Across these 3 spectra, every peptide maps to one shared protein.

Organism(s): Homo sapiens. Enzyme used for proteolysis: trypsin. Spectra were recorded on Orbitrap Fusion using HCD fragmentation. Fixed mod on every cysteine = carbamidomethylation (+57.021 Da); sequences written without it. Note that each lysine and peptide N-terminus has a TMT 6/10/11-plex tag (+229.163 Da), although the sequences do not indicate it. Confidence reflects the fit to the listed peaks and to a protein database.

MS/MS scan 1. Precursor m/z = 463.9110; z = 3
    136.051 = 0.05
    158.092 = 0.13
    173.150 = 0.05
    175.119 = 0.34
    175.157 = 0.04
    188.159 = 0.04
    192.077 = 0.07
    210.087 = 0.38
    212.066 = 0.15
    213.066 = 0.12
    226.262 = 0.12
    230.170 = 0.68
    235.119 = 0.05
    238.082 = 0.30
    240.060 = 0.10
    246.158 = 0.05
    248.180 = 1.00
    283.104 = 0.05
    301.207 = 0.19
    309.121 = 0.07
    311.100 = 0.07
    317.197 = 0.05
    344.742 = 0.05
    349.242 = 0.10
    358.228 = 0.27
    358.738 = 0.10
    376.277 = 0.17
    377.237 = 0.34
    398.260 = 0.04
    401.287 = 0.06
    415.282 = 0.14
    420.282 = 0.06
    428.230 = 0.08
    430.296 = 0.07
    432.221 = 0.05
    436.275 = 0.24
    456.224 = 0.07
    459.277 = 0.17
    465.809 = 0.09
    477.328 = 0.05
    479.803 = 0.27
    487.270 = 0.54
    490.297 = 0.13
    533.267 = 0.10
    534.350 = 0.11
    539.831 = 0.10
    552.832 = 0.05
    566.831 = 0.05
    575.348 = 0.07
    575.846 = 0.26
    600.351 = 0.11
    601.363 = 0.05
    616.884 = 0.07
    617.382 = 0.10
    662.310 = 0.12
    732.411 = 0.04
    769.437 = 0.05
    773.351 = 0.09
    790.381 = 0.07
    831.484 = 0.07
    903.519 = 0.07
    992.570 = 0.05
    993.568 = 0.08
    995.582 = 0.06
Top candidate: QELQETQER
Confidence: 99%
Marked peaks:
    136.051 = 0.05 n/a
    158.092 = 0.13 y1-NH3
    173.150 = 0.05 n/a
    175.119 = 0.34 y1
    175.157 = 0.04 n/a
    188.159 = 0.04 n/a
    192.077 = 0.07 n/a
    210.087 = 0.38 n/a
    212.066 = 0.15 n/a
    213.066 = 0.12 n/a
    226.262 = 0.12 n/a
    230.170 = 0.68 tag ion
    235.119 = 0.05 n/a
    238.082 = 0.30 n/a
    240.060 = 0.10 n/a
    246.158 = 0.05 n/a
    248.180 = 1.00 n/a
    283.104 = 0.05 n/a
    301.207 = 0.19 n/a
    309.121 = 0.07 n/a
    311.100 = 0.07 n/a
    317.197 = 0.05 n/a
    344.742 = 0.05 n/a
    349.242 = 0.10 n/a
    358.228 = 0.27 b1
    358.738 = 0.10 n/a
    376.277 = 0.17 n/a
    377.237 = 0.34 n/a
    398.260 = 0.04 n/a
    401.287 = 0.06 n/a
    415.282 = 0.14 n/a
    420.282 = 0.06 n/a
    428.230 = 0.08 n/a
    430.296 = 0.07 n/a
    432.221 = 0.05 y3
    436.275 = 0.24 n/a
    456.224 = 0.07 n/a
    459.277 = 0.17 a2
    465.809 = 0.09 n/a
    477.328 = 0.05 n/a
    479.803 = 0.27 n/a
    487.270 = 0.54 b2
    490.297 = 0.13 n/a
    533.267 = 0.10 y4
    534.350 = 0.11 n/a
    539.831 = 0.10 n/a
    552.832 = 0.05 n/a
    566.831 = 0.05 n/a
    575.348 = 0.07 n/a
    575.846 = 0.26 n/a
    600.351 = 0.11 b3
    601.363 = 0.05 n/a
    616.884 = 0.07 n/a
    617.382 = 0.10 n/a
    662.310 = 0.12 y5
    732.411 = 0.04 n/a
    769.437 = 0.05 n/a
    773.351 = 0.09 n/a
    790.381 = 0.07 n/a
    831.484 = 0.07 n/a
    903.519 = 0.07 n/a
    992.570 = 0.05 n/a
    993.568 = 0.08 n/a
    995.582 = 0.06 n/a

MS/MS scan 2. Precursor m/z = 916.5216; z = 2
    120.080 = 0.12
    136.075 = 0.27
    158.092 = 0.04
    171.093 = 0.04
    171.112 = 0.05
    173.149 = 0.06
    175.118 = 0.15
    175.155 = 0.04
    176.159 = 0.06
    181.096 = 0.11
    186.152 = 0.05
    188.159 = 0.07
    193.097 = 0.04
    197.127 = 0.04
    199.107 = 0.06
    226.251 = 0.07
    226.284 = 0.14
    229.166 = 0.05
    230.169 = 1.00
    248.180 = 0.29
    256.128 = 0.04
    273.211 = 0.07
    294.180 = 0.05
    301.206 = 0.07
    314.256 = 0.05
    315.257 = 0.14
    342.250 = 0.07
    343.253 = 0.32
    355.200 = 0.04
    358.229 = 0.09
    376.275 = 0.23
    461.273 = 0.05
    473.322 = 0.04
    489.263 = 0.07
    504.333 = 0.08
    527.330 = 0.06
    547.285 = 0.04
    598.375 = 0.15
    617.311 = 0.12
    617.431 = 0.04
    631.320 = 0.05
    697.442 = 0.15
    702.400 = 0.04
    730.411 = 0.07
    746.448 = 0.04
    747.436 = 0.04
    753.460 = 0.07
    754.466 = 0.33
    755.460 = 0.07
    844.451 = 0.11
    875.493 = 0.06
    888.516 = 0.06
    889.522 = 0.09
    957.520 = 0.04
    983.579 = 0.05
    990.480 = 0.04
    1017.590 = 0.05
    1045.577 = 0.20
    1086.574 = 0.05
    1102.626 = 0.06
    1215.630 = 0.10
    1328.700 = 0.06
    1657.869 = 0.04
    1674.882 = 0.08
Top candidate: AGMQLNLEELQK
Confidence: 99%
Marked peaks:
    120.080 = 0.12 n/a
    136.075 = 0.27 n/a
    158.092 = 0.04 n/a
    171.093 = 0.04 n/a
    171.112 = 0.05 n/a
    173.149 = 0.06 n/a
    175.118 = 0.15 n/a
    175.155 = 0.04 n/a
    176.159 = 0.06 n/a
    181.096 = 0.11 n/a
    186.152 = 0.05 n/a
    188.159 = 0.07 n/a
    193.097 = 0.04 n/a
    197.127 = 0.04 n/a
    199.107 = 0.06 n/a
    226.251 = 0.07 n/a
    226.284 = 0.14 n/a
    229.166 = 0.05 n/a
    230.169 = 1.00 tag ion
    248.180 = 0.29 n/a
    256.128 = 0.04 n/a
    273.211 = 0.07 a1
    294.180 = 0.05 n/a
    301.206 = 0.07 b1
    314.256 = 0.05 n/a
    315.257 = 0.14 n/a
    342.250 = 0.07 n/a
    343.253 = 0.32 n/a
    355.200 = 0.04 n/a
    358.229 = 0.09 b2
    376.275 = 0.23 y1
    461.273 = 0.05 a3
    473.322 = 0.04 n/a
    489.263 = 0.07 b3
    504.333 = 0.08 y2
    527.330 = 0.06 n/a
    547.285 = 0.04 n/a
    598.375 = 0.15 n/a
    617.311 = 0.12 n/a
    617.431 = 0.04 n/a
    631.320 = 0.05 n/a
    697.442 = 0.15 n/a
    702.400 = 0.04 n/a
    730.411 = 0.07 b5
    746.448 = 0.04 y4
    747.436 = 0.04 n/a
    753.460 = 0.07 n/a
    754.466 = 0.33 n/a
    755.460 = 0.07 n/a
    844.451 = 0.11 b6
    875.493 = 0.06 y5
    888.516 = 0.06 n/a
    889.522 = 0.09 n/a
    957.520 = 0.04 b7
    983.579 = 0.05 n/a
    990.480 = 0.04 n/a
    1017.590 = 0.05 n/a
    1045.577 = 0.20 n/a
    1086.574 = 0.05 b8
    1102.626 = 0.06 y7
    1215.630 = 0.10 b9
    1328.700 = 0.06 b10
    1657.869 = 0.04 n/a
    1674.882 = 0.08 n/a

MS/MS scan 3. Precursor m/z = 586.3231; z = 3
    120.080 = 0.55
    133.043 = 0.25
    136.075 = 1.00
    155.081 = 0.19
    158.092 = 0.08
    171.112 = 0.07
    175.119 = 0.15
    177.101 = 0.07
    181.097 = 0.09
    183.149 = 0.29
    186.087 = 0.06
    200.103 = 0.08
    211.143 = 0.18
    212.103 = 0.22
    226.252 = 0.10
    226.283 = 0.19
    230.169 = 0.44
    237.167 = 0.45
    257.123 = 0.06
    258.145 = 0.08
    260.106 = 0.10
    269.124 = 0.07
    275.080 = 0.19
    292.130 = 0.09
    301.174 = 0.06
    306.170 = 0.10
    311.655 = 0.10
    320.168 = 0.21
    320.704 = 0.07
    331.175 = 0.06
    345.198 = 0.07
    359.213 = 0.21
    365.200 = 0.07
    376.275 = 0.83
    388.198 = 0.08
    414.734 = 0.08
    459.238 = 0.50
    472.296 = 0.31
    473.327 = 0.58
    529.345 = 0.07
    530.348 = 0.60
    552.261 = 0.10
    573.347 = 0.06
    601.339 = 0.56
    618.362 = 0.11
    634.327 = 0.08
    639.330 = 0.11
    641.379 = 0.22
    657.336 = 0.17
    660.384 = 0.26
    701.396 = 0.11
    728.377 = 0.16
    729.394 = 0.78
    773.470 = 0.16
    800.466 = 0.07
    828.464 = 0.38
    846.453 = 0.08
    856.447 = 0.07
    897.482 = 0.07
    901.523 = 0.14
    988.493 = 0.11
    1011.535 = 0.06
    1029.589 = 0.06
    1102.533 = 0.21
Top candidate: DNPTAQQIMQLLR
Confidence: 99%
Marked peaks:
    120.080 = 0.55 n/a
    133.043 = 0.25 n/a
    136.075 = 1.00 n/a
    155.081 = 0.19 n/a
    158.092 = 0.08 y1-NH3
    171.112 = 0.07 n/a
    175.119 = 0.15 y1
    177.101 = 0.07 n/a
    181.097 = 0.09 n/a
    183.149 = 0.29 n/a
    186.087 = 0.06 n/a
    200.103 = 0.08 n/a
    211.143 = 0.18 n/a
    212.103 = 0.22 n/a
    226.252 = 0.10 n/a
    226.283 = 0.19 n/a
    230.169 = 0.44 tag ion
    237.167 = 0.45 n/a
    257.123 = 0.06 n/a
    258.145 = 0.08 n/a
    260.106 = 0.10 n/a
    269.124 = 0.07 n/a
    275.080 = 0.19 n/a
    292.130 = 0.09 n/a
    301.174 = 0.06 n/a
    306.170 = 0.10 n/a
    311.655 = 0.10 n/a
    320.168 = 0.21 n/a
    320.704 = 0.07 n/a
    331.175 = 0.06 n/a
    345.198 = 0.07 b1
    359.213 = 0.21 n/a
    365.200 = 0.07 n/a
    376.275 = 0.83 n/a
    388.198 = 0.08 n/a
    414.734 = 0.08 n/a
    459.238 = 0.50 b2
    472.296 = 0.31 n/a
    473.327 = 0.58 n/a
    529.345 = 0.07 y4
    530.348 = 0.60 n/a
    552.261 = 0.10 n/a
    573.347 = 0.06 n/a
    601.339 = 0.56 y10^2
    618.362 = 0.11 n/a
    634.327 = 0.08 n/a
    639.330 = 0.11 b4-H2O
    641.379 = 0.22 n/a
    657.336 = 0.17 b4
    660.384 = 0.26 y5
    701.396 = 0.11 n/a
    728.377 = 0.16 b5
    729.394 = 0.78 n/a
    773.470 = 0.16 y6
    800.466 = 0.07 n/a
    828.464 = 0.38 n/a
    846.453 = 0.08 n/a
    856.447 = 0.07 b6
    897.482 = 0.07 n/a
    901.523 = 0.14 y7
    988.493 = 0.11 n/a
    1011.535 = 0.06 n/a
    1029.589 = 0.06 y8
    1102.533 = 0.21 n/a

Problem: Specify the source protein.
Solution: Golgin subfamily A member 2 (GOLGA2, Q08379).

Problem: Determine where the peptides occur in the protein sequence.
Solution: AGMQLNLEELQK (329-340), QELQETQER (666-674), DNPTAQQIMQLLR (956-968).

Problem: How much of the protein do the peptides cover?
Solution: 34/1002 residues (3%).